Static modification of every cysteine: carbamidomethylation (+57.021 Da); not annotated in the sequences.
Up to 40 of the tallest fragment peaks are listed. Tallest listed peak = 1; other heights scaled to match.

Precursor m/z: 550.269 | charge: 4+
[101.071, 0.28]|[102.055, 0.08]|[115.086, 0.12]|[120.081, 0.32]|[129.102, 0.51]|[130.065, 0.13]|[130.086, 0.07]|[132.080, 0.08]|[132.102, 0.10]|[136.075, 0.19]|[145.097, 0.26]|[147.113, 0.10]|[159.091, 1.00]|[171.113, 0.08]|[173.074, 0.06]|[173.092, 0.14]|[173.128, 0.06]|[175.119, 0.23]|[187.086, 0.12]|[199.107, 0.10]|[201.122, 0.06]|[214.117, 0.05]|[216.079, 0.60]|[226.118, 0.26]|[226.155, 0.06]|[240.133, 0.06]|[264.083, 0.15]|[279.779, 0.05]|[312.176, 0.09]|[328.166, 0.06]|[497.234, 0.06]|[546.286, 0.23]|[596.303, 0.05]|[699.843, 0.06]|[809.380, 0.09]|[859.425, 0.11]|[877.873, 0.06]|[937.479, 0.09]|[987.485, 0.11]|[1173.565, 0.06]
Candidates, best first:
* TAEGVGVWPQWQGQQPHHR	90%
Formula: C98H140N32O27 | Matched intensity: 44% | Protein: Aryl hydrocarbon receptor nuclear translocator (ARNT, P27540) | Position in protein: 719-737
Fragment ions: imm Q = 101.07, imm E = 102.06, a2 = 145.10, imm W = 159.09, b2 = 173.09, y1 = 175.12, int GVG = 214.12, y2 = 312.18, b6-H2O = 497.23, y4 = 546.29, b7-H2O = 596.30, y11^2 = 699.84, y7 = 859.43, y8 = 987.49, y9 = 1173.57

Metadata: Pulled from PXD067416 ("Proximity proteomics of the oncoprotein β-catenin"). Species: Homo sapiens. The sample: strain: HEK293T; material: cells, streptavidin pull-down of biotinylated proteins; treatment: biotin; dose: 500 µM biotin; time: 3 h biotin labelling; medium: DMEM with 10% fetal bovine serum. Digestion of the proteins employed trypsin. The spectra come from LTQ Orbitrap Velos, and fragmentation was by HCD.